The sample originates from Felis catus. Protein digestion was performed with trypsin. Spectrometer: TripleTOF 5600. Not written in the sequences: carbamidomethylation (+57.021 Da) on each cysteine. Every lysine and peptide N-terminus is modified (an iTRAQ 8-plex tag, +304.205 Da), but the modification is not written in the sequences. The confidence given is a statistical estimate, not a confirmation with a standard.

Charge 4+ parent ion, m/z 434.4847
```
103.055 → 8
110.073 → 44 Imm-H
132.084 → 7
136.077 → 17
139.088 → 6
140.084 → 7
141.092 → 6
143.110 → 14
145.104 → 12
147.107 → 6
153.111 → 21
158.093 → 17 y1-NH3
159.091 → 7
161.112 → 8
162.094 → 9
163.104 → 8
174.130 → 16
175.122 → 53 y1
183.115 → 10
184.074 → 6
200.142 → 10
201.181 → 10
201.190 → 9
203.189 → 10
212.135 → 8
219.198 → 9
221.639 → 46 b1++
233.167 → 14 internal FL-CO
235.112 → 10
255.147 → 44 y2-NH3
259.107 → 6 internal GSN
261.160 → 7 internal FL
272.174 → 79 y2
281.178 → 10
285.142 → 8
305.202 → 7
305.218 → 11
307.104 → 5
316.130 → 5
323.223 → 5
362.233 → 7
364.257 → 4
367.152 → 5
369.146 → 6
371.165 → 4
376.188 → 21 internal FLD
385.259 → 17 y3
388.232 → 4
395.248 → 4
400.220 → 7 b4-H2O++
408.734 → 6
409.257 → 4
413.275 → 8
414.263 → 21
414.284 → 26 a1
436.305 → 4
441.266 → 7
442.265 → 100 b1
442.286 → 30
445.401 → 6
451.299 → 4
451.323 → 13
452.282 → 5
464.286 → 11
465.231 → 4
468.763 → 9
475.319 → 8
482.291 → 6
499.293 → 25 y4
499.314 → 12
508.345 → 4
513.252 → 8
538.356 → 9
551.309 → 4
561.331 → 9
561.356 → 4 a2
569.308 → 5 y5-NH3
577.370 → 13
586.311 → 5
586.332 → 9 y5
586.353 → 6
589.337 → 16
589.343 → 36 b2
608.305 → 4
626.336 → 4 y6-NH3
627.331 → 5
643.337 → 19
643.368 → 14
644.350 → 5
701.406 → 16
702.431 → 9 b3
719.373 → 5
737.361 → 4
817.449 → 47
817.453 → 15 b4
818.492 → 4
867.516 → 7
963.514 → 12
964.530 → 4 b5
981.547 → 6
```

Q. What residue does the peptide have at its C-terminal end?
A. Arginine, symbol R.

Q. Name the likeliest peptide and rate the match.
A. HFLDFQGSNIPR
Chance of being right: 99%

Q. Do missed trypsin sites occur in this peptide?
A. No missed sites.

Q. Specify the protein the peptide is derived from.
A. Enoyl reductase (ER) domain-containing protein (ZADH2, A0ABI7X6B2), residues 20 to 31.

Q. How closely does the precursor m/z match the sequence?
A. Theoretical m/z = 434.4862, thus error = -3.4 ppm.